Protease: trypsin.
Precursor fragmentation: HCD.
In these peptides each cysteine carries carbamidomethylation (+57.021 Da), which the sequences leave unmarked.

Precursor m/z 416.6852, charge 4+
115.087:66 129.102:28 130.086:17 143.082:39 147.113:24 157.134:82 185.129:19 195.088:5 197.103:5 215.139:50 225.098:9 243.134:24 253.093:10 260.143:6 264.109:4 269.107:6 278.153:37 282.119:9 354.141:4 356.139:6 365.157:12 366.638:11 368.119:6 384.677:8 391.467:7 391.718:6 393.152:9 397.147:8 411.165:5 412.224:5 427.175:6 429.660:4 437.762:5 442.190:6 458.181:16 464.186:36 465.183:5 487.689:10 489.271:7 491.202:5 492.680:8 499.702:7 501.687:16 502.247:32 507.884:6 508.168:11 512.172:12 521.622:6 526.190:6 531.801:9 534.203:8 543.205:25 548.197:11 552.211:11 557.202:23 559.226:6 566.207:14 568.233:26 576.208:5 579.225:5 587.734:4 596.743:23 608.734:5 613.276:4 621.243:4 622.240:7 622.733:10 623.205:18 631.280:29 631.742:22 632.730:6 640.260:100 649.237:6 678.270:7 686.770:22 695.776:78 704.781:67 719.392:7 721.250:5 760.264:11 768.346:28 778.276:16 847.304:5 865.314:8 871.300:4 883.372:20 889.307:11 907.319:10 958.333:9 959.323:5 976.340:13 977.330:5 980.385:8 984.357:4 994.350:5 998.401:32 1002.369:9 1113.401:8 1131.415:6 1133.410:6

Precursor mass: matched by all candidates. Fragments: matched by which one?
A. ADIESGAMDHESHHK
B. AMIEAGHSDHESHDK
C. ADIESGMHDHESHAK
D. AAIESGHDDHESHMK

Select D (AAIESGHDDHESHMK).

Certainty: high, 99%
Annotated peaks:
  147.113 y(1)
  278.153 y(2)
  502.247 y(4)
  768.346 y(6)
  384.677 y(6)^2+
  883.372 y(7)
  442.190 y(7)^2+
  998.401 y(8)
  499.702 y(8)^2+
  568.233 y(9)^2+
  596.743 y(10)^2+
  640.260 y(11)^2+
  427.175 y(11)^3+
  704.781 y(12)^2+
  507.884 y(13)^3+
  143.082 b(2)
  129.102 y(1)-H2O
  130.086 y(1)-NH3
  260.143 y(2)-H2O
  613.276 y(5)-H2O
  980.385 y(8)-H2O
  559.226 y(9)-H2O^2+
  587.734 y(10)-H2O^2+
  631.742 y(11)-NH3^2+
  695.776 y(12)-H2O^2+
  115.087 a(2)
  157.134 int. AI-CO
  185.129 int. AI
  195.088 int. GH
  197.103 int. SH-CO
  215.139 int. IE-CO
  225.098 int. SH
  243.134 int. IE
  253.093 int. HD
  264.109 int. SGH-H2O
  269.107 int. HM
  282.119 int. SGH
  354.141 int. HES
  356.139 int. SHM
  368.119 int. HDD
  397.147 int. SGHD
  411.165 int. ESGH
  491.202 int. HESH